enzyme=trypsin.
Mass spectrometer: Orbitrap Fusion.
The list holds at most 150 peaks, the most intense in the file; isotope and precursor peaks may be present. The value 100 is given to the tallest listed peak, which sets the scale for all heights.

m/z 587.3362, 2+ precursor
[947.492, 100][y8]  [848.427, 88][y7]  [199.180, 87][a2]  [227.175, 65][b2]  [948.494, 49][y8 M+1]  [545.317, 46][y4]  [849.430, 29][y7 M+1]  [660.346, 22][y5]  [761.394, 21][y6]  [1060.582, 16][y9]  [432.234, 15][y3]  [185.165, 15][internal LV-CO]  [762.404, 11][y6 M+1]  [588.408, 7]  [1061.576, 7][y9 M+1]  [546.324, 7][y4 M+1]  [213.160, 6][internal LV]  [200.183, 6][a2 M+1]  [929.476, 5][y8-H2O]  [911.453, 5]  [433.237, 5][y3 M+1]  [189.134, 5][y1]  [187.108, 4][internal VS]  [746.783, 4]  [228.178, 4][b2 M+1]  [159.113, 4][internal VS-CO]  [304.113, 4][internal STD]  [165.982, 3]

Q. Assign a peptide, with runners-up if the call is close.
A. ILVSTDIWGR(me) - fairly high, 90%

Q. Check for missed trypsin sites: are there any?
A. Zero.

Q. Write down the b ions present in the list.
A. b2.